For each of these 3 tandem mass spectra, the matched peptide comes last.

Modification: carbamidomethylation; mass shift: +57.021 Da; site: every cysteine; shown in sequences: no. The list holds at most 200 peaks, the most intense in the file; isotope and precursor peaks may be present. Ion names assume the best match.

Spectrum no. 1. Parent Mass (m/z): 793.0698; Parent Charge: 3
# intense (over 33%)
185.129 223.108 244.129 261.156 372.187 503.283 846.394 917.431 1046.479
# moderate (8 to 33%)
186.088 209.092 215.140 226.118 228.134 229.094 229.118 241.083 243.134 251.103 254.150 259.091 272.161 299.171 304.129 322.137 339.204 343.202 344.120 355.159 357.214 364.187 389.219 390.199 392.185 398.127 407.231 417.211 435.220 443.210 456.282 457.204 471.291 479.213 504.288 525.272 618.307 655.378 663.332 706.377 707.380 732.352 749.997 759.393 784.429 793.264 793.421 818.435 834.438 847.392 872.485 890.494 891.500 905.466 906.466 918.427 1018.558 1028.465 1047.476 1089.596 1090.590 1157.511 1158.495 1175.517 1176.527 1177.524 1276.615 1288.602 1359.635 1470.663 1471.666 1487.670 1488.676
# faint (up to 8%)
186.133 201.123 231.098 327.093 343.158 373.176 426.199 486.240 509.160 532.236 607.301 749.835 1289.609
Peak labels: 261.156 y2 | 390.199 y3 | 503.283 y4 | 618.307 y5 | 732.352 y6 | 846.394 y7 | 917.431 y8 | 1046.479 y9 | 1175.517 y10 | 1288.602 y11 | 1359.635 y12 | 185.129 b2 | 272.161 b3 | 435.220 b4 | 663.332 b6 | 890.494 b8 | 1018.558 b9 | 1089.596 b10 | 244.129 y2-NH3 | 372.187 y3-H2O | 373.176 y3-NH3 | 1028.465 y9-H2O | 1157.511 y10-H2O | 1158.495 y10-NH3 | 1470.663 y13-NH3 | 254.150 b3-H2O | 417.211 b4-H2O | 872.485 b8-H2O | 407.231 a4 | 186.088 int. AN | 201.123 int. LD-CO | 215.140 int. LE-CO | 223.108 int. SY-CO | 228.134 int. VQ | 229.094 int. NN | 229.118 int. LD | 231.098 int. EE-CO | 241.083 int. EE-H2O | 243.134 int. LE | 251.103 int. SY | 259.091 int. EE | 299.171 int. VQA | 304.129 int. ASY-H2O | 322.137 int. ASY | 344.120 int. NND | 357.214 int. LDK | 364.187 int. SYL | 443.210 int. ALEE | 456.282 int. LDKV | 457.204 int. NNDL | 479.213 int. SYLD | 186.133 b2 13C | 504.288 y4 13C | 847.392 y7 13C | 891.500 b8 13C | 918.427 y8 13C | 1047.476 y9 13C | 1090.590 b10 13C | 1176.527 y10 13C | 1177.524 y10 13C2 | 1289.609 y11 13C | 1471.666 y13-NH3 13C
Candidates, best first:
1) LASYLDKVQALEEANNDLENK (confidence 99%)
Chemical formula: C102H165N27O38; Bond coverage: 16 of 20; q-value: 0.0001; Observed mass: 2376.188 Da

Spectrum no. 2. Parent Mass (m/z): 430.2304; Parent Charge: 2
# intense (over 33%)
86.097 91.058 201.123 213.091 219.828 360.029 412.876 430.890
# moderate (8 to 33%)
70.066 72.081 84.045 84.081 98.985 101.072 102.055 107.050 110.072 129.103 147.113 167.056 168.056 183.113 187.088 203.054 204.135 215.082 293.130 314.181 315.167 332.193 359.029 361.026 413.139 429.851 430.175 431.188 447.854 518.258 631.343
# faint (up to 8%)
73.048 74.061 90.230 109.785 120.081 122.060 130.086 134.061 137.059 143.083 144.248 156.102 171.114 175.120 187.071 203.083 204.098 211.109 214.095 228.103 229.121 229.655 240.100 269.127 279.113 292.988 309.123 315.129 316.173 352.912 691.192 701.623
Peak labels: 147.113 y1 | 204.135 y2 | 332.193 y3 | 518.258 y5 | 631.343 y6 | 229.121 b2 | 129.103 y1-H2O | 130.086 y1-NH3 | 314.181 y3-H2O | 315.167 y3-NH3 | 211.109 b2-H2O | 102.055 a1 | 201.123 a2 | 315.129 int. GEQ | 72.081 imm V | 84.045 imm E-H2O | 84.081 imm K-NH3 | 86.097 imm L/I | 101.072 imm Q | 316.173 y3-NH3 13C
Candidates, best first:
1) EVLGEQGK (confidence 99%)
Chemical formula: C36H62N10O14; Bond coverage: 5 of 7; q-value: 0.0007; Observed mass: 858.446 Da

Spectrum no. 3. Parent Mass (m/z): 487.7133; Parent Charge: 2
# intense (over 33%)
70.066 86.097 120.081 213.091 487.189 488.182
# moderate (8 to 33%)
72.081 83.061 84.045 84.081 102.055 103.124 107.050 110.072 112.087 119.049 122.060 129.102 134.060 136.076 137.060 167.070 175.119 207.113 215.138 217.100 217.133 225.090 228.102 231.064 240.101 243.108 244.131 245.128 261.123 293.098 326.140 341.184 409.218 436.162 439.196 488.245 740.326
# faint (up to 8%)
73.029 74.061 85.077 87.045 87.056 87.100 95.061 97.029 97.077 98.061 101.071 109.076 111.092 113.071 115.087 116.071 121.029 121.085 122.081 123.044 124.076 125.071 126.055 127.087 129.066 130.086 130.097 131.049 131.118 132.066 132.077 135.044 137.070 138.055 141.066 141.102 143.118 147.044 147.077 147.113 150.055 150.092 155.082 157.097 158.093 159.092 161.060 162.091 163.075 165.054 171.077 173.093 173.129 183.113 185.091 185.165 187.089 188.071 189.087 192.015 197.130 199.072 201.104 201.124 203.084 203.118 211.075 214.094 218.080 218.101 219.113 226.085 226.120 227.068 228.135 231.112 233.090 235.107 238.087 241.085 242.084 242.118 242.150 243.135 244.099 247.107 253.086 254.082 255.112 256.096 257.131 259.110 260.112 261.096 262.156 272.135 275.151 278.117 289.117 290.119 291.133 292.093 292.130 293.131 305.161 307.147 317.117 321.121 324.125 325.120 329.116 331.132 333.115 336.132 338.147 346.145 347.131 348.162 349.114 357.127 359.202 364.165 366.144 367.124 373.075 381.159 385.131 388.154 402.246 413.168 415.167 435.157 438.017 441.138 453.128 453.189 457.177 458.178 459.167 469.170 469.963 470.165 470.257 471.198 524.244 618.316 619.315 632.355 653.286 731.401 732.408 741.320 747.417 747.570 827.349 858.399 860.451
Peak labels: 175.119 y1 | 409.218 y3 | 524.244 y4 | 653.286 y5 | 740.326 y6 | 827.349 y7 | 235.107 b2 | 158.093 y1-NH3 | 305.161 y2-NH3 | 217.100 b2-H2O | 207.113 a2 | 84.045 imm E-H2O | 102.055 imm E | 112.087 imm R-NH3 | 120.081 imm F | 121.085 imm F 13C
Candidates, best first:
1) FSSEDSFR (confidence 98%)
Chemical formula: C42H59N11O16; Bond coverage: 6 of 7; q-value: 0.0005; Observed mass: 973.412 Da

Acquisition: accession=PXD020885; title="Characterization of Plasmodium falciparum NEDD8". Taxonomy: Saccharomyces cerevisiae. Anti-HA immunoprecipitation from yeast lysates; eluates run briefly into a 12% SDS-PAGE gel, single band excised, reduced, alkylated and trypsin digested in-gel, C18 ZipTip desalted; LC-MS/MS on a Q Exactive HF with HCD fragmentation. Enzyme used for proteolysis: trypsin. Instrument: Q Exactive HF (fragmentation by HCD).